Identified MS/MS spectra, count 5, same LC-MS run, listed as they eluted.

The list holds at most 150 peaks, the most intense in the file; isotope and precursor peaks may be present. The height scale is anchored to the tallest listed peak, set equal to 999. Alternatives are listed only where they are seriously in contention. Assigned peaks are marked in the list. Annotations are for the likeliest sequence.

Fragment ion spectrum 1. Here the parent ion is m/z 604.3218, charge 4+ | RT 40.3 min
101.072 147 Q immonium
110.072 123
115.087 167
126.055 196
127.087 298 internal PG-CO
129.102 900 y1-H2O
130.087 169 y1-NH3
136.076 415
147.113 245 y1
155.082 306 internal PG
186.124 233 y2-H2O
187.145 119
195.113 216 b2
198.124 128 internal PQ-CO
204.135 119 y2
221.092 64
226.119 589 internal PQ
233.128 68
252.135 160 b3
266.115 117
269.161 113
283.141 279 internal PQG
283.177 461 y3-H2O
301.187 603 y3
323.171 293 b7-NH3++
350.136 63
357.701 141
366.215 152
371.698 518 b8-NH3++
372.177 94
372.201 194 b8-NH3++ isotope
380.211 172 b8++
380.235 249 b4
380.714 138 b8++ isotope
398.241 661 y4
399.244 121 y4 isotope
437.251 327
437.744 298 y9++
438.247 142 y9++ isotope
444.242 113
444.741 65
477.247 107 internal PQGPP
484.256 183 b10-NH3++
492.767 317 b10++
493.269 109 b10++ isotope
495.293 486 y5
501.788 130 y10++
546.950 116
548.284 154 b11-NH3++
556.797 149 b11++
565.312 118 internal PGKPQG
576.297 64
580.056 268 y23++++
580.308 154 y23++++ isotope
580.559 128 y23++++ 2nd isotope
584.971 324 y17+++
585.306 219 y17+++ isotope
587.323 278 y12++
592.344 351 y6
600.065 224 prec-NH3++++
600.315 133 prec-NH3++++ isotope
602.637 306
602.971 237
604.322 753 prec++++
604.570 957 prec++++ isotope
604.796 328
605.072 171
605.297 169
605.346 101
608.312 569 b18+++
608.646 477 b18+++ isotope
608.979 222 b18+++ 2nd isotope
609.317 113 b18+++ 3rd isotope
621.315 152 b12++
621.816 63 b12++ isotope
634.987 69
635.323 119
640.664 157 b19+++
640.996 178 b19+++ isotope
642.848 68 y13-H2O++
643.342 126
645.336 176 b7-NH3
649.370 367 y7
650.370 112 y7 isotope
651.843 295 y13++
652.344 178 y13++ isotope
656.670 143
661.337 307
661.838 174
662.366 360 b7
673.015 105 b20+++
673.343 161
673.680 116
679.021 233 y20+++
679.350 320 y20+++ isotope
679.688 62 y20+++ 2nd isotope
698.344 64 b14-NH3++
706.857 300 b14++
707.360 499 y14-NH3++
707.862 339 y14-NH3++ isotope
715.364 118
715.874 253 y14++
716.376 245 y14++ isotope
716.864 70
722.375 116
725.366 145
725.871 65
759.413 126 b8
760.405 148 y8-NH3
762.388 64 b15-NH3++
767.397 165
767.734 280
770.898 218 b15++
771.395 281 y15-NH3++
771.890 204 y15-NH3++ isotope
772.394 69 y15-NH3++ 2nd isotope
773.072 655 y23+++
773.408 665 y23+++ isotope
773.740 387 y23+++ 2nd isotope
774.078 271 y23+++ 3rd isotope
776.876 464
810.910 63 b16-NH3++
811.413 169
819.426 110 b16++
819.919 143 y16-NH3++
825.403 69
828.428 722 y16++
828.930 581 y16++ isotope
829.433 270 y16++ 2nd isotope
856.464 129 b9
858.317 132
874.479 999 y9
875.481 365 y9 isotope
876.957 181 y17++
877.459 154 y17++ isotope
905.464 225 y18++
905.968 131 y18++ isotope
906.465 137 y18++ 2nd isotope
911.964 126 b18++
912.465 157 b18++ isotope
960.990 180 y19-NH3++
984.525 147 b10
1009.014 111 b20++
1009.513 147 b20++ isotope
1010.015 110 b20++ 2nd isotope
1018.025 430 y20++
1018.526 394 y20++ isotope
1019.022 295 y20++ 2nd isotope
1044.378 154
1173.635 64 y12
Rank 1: PPGKPQGPPQQEGNKPQGPPPPGK [very strong, 99%]
Chemical formula: C107H168N32O32
Bonds covered: 21 of 23
Taxon: Homo sapiens

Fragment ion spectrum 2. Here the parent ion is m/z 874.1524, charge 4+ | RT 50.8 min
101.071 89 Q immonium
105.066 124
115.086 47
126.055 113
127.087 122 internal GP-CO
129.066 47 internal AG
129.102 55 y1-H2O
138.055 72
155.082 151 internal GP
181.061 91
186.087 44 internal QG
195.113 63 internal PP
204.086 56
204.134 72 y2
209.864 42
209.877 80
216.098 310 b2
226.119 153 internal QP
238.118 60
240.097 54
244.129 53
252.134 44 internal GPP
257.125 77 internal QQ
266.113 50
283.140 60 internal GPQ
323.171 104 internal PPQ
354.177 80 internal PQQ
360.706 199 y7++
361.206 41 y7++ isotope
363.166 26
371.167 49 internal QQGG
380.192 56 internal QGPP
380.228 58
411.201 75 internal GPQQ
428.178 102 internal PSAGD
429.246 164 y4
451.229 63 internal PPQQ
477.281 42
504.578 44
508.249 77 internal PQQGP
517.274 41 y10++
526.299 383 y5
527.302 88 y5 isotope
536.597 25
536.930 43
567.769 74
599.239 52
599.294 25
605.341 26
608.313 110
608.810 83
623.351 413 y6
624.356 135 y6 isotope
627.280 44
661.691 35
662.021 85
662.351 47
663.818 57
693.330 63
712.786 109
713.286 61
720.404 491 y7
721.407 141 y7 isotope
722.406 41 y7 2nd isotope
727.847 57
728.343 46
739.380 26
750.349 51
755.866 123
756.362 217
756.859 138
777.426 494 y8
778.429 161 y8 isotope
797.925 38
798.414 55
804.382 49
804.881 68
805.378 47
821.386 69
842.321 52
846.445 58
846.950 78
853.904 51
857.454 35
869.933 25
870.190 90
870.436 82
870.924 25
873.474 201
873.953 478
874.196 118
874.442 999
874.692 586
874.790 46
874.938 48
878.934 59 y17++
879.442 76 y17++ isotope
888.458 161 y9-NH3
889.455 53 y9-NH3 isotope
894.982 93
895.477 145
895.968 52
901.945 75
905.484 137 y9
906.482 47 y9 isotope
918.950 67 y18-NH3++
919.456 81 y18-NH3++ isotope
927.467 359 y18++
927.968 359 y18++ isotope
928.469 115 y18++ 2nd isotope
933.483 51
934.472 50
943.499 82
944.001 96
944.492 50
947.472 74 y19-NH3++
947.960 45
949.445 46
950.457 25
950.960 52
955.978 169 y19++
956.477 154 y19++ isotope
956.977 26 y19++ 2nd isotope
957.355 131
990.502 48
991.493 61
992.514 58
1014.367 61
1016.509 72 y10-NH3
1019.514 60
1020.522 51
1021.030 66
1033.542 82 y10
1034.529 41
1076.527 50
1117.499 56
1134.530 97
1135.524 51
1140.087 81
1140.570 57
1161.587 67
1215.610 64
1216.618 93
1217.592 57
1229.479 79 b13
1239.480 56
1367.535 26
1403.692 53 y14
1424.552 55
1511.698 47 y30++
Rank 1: SQPSAGDGNQDDGPQQGPPQQGGQQQQGPPPPQGK with an M+1 precursor [strong, 90%]
Chemical formula: C142H218N48O56
Bonds covered: 15 of 34

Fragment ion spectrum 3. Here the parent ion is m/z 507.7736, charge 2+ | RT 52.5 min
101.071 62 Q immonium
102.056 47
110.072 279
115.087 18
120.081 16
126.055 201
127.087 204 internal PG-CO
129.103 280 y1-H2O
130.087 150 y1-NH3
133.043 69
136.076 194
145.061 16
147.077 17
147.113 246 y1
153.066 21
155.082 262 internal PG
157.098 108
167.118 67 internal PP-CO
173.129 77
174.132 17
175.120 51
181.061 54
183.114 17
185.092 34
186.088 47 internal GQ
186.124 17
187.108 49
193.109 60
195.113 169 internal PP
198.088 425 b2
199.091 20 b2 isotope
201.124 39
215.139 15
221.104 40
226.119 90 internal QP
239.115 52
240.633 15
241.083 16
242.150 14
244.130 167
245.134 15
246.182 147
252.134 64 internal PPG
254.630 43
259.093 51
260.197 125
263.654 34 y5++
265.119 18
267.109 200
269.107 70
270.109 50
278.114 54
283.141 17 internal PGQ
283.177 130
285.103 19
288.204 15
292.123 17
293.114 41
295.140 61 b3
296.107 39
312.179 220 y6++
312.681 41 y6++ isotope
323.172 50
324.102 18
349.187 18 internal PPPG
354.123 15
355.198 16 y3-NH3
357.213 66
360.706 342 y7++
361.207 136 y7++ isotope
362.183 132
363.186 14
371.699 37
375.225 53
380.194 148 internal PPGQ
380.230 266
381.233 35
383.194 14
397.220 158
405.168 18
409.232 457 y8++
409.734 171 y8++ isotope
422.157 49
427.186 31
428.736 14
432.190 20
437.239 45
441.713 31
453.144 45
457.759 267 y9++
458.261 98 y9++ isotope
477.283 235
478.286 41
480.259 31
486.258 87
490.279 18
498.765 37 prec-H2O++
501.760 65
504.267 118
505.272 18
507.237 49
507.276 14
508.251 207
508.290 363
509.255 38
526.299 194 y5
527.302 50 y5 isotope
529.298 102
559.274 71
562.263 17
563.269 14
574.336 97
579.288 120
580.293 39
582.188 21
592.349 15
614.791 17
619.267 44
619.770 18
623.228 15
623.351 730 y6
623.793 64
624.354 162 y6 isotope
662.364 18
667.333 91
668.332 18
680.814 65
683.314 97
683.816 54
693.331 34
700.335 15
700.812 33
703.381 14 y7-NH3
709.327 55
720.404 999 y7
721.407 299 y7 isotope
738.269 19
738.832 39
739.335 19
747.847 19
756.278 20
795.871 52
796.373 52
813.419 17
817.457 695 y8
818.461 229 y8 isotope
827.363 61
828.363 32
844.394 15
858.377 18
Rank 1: (carb)-GPPPPPGQPK [very strong, 99%]
Chemical formula: C46H71N13O13
Bonds covered: 6 of 9

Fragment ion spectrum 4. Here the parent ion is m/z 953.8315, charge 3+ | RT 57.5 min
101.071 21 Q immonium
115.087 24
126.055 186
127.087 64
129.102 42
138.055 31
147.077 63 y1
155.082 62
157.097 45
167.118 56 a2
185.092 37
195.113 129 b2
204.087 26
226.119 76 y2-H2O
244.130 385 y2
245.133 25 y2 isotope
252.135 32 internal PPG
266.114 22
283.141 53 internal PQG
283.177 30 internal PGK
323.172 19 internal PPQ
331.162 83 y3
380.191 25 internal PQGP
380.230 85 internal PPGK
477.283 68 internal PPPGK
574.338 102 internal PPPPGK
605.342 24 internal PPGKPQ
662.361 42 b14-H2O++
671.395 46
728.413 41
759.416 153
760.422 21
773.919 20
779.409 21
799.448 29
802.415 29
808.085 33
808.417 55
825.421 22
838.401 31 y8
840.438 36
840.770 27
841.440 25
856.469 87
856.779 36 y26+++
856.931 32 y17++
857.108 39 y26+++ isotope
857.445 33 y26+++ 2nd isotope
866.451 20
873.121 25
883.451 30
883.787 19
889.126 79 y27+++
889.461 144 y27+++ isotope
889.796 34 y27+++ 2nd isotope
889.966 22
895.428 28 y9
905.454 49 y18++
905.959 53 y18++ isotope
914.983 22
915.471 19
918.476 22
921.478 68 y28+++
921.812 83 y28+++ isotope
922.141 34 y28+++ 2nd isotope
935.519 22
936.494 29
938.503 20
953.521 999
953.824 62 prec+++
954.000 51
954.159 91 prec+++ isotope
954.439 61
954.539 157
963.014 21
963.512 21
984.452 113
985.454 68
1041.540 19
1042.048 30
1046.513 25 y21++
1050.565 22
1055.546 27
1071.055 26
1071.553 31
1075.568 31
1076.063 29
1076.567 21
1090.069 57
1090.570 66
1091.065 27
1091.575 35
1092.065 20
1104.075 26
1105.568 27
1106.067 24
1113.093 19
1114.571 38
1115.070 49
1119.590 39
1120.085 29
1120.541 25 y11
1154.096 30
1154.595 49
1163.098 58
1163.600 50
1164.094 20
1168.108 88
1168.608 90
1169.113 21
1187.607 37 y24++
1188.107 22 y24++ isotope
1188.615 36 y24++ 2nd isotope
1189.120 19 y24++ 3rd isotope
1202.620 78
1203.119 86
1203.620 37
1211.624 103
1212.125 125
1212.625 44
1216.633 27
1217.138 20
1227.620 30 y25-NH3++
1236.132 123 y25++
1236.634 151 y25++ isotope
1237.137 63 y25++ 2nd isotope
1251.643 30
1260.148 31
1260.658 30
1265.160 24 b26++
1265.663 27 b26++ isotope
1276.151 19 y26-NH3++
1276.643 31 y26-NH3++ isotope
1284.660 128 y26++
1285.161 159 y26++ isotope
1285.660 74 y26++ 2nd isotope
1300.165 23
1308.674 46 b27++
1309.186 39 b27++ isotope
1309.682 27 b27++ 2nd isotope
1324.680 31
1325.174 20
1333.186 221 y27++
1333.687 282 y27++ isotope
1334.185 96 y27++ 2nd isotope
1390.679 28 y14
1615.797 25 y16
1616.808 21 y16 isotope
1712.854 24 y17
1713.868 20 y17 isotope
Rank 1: PPPPPPGKPQGPPPQGGRPQGPPQGQSPQ [very strong, 99%]
Chemical formula: C127H195N39O37
Bonds covered: 16 of 28
Taxon: Homo sapiens

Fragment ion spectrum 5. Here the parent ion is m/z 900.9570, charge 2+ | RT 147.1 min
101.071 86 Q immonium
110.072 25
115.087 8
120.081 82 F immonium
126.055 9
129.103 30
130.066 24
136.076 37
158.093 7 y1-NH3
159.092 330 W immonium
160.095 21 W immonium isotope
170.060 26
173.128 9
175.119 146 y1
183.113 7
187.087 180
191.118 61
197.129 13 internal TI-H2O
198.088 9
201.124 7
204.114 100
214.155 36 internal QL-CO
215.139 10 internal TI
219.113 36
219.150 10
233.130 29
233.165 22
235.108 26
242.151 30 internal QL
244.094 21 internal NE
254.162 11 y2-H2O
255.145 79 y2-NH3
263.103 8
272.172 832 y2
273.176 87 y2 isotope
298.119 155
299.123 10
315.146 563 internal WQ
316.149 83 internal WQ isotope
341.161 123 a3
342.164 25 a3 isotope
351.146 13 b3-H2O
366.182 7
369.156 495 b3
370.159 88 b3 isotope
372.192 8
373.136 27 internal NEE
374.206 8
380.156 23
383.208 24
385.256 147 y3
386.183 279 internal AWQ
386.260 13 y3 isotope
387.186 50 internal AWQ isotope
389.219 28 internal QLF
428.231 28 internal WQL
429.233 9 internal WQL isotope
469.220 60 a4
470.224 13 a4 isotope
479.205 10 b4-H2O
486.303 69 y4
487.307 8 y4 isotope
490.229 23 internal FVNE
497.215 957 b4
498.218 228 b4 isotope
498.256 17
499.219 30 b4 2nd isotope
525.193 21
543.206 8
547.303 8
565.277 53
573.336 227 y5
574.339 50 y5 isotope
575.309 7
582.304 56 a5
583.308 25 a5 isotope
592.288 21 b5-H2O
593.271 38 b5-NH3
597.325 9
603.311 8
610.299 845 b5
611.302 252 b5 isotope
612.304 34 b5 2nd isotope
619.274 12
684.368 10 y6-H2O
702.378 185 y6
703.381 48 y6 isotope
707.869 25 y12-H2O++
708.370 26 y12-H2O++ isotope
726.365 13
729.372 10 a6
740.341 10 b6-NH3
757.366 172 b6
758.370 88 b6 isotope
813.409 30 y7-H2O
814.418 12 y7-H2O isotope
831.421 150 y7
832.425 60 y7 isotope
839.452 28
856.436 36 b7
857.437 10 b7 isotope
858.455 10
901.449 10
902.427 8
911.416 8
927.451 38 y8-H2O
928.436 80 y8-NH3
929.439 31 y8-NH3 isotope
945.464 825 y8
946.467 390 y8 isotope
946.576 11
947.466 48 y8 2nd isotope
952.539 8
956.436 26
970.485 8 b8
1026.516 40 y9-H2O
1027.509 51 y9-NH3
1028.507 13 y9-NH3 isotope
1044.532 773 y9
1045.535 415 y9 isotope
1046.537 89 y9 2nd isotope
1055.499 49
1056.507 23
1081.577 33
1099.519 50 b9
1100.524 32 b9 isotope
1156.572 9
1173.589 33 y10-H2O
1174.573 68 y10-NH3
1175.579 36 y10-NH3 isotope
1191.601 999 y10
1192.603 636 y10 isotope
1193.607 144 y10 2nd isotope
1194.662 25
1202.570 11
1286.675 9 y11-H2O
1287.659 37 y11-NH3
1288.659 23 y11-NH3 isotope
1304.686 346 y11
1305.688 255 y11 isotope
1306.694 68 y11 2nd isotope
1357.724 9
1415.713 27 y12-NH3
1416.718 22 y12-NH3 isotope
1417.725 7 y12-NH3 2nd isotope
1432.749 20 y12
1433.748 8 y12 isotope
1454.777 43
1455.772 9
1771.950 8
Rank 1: (pyro)-QAWQLFVNEESTIPR [strong, 90%]
Chemical formula: C82H121N21O25
Bonds covered: 12 of 14
Taxon: Homo sapiens

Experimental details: Taxon: Homo sapiens. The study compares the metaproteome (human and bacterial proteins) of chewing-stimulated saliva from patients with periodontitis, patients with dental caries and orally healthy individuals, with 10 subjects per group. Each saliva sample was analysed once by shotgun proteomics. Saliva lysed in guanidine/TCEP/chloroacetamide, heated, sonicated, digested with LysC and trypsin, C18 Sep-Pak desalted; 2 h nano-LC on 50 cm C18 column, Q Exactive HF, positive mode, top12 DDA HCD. Conditions of this sample: material: stimulated saliva; extract: LysC and trypsin digest; method: nano-LC C18 reversed phase, Q Exactive HF, top12 DDA HCD. Fragmented by HCD.